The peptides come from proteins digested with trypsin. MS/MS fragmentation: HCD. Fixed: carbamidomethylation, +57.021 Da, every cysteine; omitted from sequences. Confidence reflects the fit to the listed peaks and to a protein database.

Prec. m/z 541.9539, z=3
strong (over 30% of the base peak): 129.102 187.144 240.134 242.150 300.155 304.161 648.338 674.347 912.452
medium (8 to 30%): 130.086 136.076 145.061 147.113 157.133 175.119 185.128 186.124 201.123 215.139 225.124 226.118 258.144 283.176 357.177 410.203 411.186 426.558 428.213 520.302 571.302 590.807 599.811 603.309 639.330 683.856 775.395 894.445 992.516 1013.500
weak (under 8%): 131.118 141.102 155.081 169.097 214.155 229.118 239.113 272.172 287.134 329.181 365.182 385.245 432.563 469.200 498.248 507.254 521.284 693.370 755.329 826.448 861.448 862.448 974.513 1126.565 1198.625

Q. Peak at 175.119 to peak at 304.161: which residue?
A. Here the gap is 129.042, a match for glutamate (E) with its residue mass of 129.043.

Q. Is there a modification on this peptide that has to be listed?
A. Yes, it has carbamylation on the N-terminus.

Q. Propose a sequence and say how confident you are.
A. [Carbamyl]-TIAPGKTHTAAIDER 0.99

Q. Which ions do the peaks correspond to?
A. 304.16: y2 | 240.13: b2-H2O | 648.34: y12^2 | 300.16: internal-AID | 674.35: y6 | 912.45: y8 | 775.40: y7 | 175.12: y1 | 1013.50: y9 | 683.86: y13^2 | 258.14: b2 | 201.12: internal-ID-CO | 603.31: y5 | 283.18: internal-PGK | 599.81: y11^2 | 145.06: b1 | 639.33: y12-H2O^2 | 185.13: internal-IA | 226.12: internal-APG | 186.12: internal-GK | 894.45: y8-H2O | 157.13: internal-IA-CO | 590.81: y11-H2O^2 | 571.30: y10^2 | 239.11: internal-TH | 229.12: internal-ID | 521.28: internal-PGKTH | 507.25: y9^2 | 141.10: internal-AP-CO | 1198.63: y11 | 329.18: b3 | 155.08: internal-PG | 498.25: y9-H2O^2 | 432.56: y12^3 | 287.13: y2-NH3 | 169.10: internal-AP